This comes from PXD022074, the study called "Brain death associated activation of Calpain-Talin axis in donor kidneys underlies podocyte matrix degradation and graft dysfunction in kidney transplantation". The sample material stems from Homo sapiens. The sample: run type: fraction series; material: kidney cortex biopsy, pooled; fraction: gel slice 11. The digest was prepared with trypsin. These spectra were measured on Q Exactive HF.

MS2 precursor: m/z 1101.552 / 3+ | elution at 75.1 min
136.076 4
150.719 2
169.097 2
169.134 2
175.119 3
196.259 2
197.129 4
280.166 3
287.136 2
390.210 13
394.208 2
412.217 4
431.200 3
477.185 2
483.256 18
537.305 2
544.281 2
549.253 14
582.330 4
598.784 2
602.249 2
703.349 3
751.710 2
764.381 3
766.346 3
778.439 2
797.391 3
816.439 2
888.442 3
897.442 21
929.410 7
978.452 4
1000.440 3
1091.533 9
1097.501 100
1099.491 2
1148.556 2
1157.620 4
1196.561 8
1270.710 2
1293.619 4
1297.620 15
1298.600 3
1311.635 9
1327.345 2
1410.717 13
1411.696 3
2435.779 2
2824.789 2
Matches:
1. (+26.02)-M(+15.99)KEIAEAYLGYPVTNAVITVPAYFNDSQR	80%
2. other	20%
Neutral mass: 3301.634 Da
Labelled peaks:
m/z 1097.501: y9
m/z 897.442: b16^2
m/z 483.256: internal PVTNA
m/z 1297.620: y11
m/z 549.253: y9^2
m/z 390.210: y3
m/z 1410.717: y12
m/z 1311.635: b11
m/z 1091.533: b9
m/z 1196.561: y10
m/z 929.410: y7
m/z 978.452: b8
m/z 197.129: internal PV
m/z 136.076: immonium Y
m/z 412.217: internal PVTN
m/z 1293.619: b11-H2O
m/z 766.346: y6
m/z 175.119: y1
m/z 431.200: b3
m/z 1000.440: y8
m/z 888.442: b16-H2O^2
m/z 797.391: b7-H2O
m/z 287.136: internal TNA
m/z 602.249: y5-NH3
m/z 169.097: internal PA
m/z 544.281: b4
m/z 598.784: y10^2
m/z 169.134: internal PV-CO
m/z 1148.556: b10